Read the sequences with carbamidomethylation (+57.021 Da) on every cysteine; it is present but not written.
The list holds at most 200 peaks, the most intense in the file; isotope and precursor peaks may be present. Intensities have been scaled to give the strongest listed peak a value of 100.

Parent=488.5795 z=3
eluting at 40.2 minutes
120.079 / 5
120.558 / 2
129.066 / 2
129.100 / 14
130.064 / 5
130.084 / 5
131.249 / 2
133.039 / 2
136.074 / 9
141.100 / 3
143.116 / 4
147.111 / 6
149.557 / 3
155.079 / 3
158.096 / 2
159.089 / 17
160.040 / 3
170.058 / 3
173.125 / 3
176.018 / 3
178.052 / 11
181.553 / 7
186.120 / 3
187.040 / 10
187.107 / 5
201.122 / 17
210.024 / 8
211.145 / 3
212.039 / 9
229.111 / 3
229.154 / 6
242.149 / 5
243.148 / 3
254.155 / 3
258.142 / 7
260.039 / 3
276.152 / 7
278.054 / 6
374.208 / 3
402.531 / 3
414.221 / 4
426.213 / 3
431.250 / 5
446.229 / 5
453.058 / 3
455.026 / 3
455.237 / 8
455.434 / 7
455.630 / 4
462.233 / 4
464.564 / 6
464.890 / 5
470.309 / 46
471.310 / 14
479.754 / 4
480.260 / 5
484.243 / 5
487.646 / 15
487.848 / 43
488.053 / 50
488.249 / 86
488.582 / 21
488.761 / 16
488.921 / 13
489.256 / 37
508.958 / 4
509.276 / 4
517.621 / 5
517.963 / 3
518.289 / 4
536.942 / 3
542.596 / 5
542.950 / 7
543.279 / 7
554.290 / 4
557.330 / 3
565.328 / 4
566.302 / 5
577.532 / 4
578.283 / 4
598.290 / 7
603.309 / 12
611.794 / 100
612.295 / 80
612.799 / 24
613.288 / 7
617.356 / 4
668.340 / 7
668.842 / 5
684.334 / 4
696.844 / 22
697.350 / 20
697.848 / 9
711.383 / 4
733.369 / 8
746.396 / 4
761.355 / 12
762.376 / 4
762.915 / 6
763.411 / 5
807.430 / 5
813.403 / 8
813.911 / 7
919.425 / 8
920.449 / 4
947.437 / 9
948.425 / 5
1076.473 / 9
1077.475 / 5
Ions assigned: 147.111 = y1 +K, 276.152 = y2 +E, 462.233 = y3 +W, 611.794 = y9^2, 668.340 = y10^2 +I, 696.844 = y11^2 +G, 129.066 = b2 +AG, 242.149 = b3 +I, 711.383 = b7, 129.100 = y1-H2O, 130.084 = y1-NH3, 258.142 = y2-H2O, 488.582 = p^3, 598.290 = int PRTDQ, 761.355 = int PRTDQY, 136.074 = imm. Y, 159.089 = imm. W, 488.921 = p^3 iso1, 612.295 = y9^2 iso1, 612.799 = y9^2 iso2, 668.842 = y10^2 iso1, 697.350 = y11^2 iso1, 697.848 = y11^2 iso2
Candidates, best first:
1. AGIPRTDQYWEK - 0.99
Modifications: none
Formula: C66H98N18O20
Calculated monoisotopic mass: 1462.7205 Da
Error: -2.6 ppm
Matched intensity: 36%
Bond coverage: 7 of 11
Order taken from the database: P4-D7, Q8-Y9

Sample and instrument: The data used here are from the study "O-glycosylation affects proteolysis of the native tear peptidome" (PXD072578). The biological source of the sample is Homo sapiens. Endogenous (native) tear fluid peptides were profiled to characterise circulating O-glycopeptides and how O-glycan proximity affects proteolytic cleavage. Tear fluid from two individual donors and one pooled sample was analysed label-free without enzymatic digestion. The sample: material: tear fluid; extract: endogenous peptides (10 kDa filtrate). A protease was not used on the sample before the peptides were measured. Measured on Orbitrap Eclipse (HCD).